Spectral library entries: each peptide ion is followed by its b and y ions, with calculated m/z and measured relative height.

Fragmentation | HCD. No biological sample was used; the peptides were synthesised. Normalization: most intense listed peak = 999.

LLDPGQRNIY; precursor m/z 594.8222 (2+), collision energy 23
	847.442; 999 = y7
	962.469; 773 = y8
	424.225; 728 = y7++
	182.081; 550 = y1
	342.202; 527 = b3
	227.175; 499 = b2
	504.285; 480 = b9++
	481.738; 461 = y8++
	447.743; 139 = b8++
	1007.563; 138 = b9
	894.479; 113 = b8
	750.389; 69 = y6
	409.208; 64 = y3
	1075.553; 54 = y9
	565.309; 52 = y4
	295.165; 52 = y2
	538.280; 38 = y9++

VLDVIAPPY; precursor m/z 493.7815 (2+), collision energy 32
	376.187; 999 = y3
	279.134; 451 = y2
	328.187; 312 = b3
	182.081; 159 = y1
	213.160; 151 = b2
	427.255; 97 = b4
	611.376; 96 = b6
	447.224; 77 = y4

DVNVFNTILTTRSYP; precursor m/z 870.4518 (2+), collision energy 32
	329.146; 999 = b3
	1312.690; 445 = y11
	837.446; 365 = y7
	428.214; 336 = b4
	215.103; 308 = b2
	1165.621; 303 = y10
	724.362; 233 = y6
	116.071; 186 = y1
	950.531; 183 = y8
	1051.578; 167 = y9
	623.315; 104 = y5
	522.267; 71 = y4
	279.134; 53 = y2
	1411.758; 50 = y12
	575.282; 48 = b5
	1624.833; 37 = b14
	790.373; 37 = b7
	1016.541; 34 = b9
	1461.770; 30 = b13
	1525.801; 23 = y13
	1374.738; 22 = b12
	903.457; 14 = b8
	689.325; 12 = b6

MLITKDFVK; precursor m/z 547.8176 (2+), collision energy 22
	245.132; 999 = b2
	425.755; 870 = y7++
	850.503; 853 = y7
	737.419; 685 = y6
	482.297; 393 = y8++
	147.113; 301 = y1
	393.250; 234 = y3
	358.216; 208 = b3
	948.522; 194 = b8
	702.385; 173 = b6
	636.372; 139 = y5
	963.587; 113 = y8
	508.277; 111 = y4
	459.264; 89 = b4
	849.454; 63 = b7
	246.181; 40 = y2
	587.359; 26 = b5
	369.213; 11 = y6++

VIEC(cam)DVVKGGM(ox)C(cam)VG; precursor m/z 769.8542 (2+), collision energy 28
	213.160; 999 = b2
	724.312; 735 = y7
	823.380; 563 = y8
	1326.549; 501 = y12
	1197.506; 395 = y11
	716.328; 327 = b6
	1037.475; 320 = y10
	617.260; 301 = b5
	342.202; 254 = b3
	922.448; 209 = y9
	335.138; 173 = y3
	815.397; 140 = b7
	175.108; 84 = y2
	1204.570; 83 = b11
	599.257; 76 = y11++
	502.233; 75 = b4
	596.217; 72 = y6
	602.789; 52 = b11++
	682.804; 51 = b12++
	1057.535; 41 = b10
	1364.601; 40 = b12
	482.174; 30 = y4
	1000.513; 29 = b9
	663.778; 22 = y12++
	732.338; 18 = b13++

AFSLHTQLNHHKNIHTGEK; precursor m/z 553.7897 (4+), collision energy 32
	598.643; 999 = y15+++
	665.349; 957 = y17+++
	714.371; 692 = y18+++
	714.379; 692 = y12++
	828.932; 601 = y14++
	147.113; 389 = y1
	532.286; 354 = y9++
	219.113; 324 = b2
	798.410; 259 = y7
	434.225; 243 = y4
	552.957; 225 = y14+++
	897.461; 205 = y15++
	926.505; 202 = y8
	600.815; 163 = y10++
	333.177; 159 = y3
	571.283; 136 = y5
	684.367; 121 = y6
	306.145; 113 = b3
	764.892; 109 = b13++
	657.837; 104 = y11++
	636.338; 102 = y16+++

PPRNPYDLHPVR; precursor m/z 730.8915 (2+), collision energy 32
	621.383; 999 = y5
	840.400; 885 = b7
	175.119; 358 = y1
	633.839; 292 = y10++
	1090.543; 193 = b9
	1110.569; 184 = y9
	996.526; 173 = y8
	682.365; 172 = y11++
	371.240; 136 = y3
	465.257; 121 = b4
	1286.664; 101 = b11
	351.214; 93 = b3
	953.484; 81 = b8
	545.775; 74 = b9++
	508.299; 65 = y4
	643.836; 42 = b11++
	736.410; 21 = y6
	420.704; 17 = b7++

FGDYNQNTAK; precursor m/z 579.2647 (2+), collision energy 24
	1010.454; 999 = y9
	675.342; 896 = y6
	953.432; 804 = y8
	320.124; 749 = b3
	838.405; 600 = y7
	205.097; 527 = b2
	561.299; 349 = y5
	433.241; 290 = y4
	218.150; 206 = y2
	147.113; 188 = y1
	319.198; 160 = y3
	477.220; 117 = y8++
	597.230; 112 = b5
	483.187; 109 = b4
	505.731; 104 = y9++
	725.289; 72 = b6
	419.706; 71 = y7++
	940.380; 39 = b8
	338.175; 6 = y6++